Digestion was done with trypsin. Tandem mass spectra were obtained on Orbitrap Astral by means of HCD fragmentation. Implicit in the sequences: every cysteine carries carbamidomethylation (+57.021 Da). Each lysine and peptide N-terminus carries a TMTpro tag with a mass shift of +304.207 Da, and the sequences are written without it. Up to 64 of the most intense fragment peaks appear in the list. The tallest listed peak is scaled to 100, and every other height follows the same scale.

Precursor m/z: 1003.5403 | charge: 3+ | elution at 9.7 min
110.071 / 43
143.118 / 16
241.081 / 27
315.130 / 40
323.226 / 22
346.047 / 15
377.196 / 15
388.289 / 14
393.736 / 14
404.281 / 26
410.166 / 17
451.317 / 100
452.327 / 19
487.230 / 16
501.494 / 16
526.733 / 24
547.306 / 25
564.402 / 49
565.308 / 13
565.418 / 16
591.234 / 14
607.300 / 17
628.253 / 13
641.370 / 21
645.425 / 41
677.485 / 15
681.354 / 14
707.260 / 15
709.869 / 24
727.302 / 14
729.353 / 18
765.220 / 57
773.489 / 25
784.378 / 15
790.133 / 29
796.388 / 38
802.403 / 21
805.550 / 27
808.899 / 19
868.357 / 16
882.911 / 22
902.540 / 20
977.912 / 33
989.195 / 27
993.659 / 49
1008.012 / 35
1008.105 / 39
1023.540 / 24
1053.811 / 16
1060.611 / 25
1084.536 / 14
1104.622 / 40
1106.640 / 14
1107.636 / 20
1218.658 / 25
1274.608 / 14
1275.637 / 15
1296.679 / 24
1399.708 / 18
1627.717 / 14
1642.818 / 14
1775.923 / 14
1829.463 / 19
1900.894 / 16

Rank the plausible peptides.
VAGIQEGTSAEQEGLQEGDQILK
ID confidence: secure, 99%

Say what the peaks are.
| m/z | ion |
|---|---|
| 315.130 | int QEG |
| 404.281 | b1 |
| 451.317 | y1 |
| 564.402 | y2 |
| 645.425 | b4 |
| 677.485 | y3 |
| 773.489 | b5 |
| 805.550 | y4 |
| 902.540 | b6 |
| 1060.611 | b8 |
| 1106.640 | y7 |
| 1218.658 | b10 |

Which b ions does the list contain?
b1, b4, b5, b6, b8 and b10.

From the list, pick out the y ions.
y1, y2, y3, y4 and y7.

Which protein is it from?
Tight junction protein 2 (TJP2, Q9UDY2), residues 535 to 557.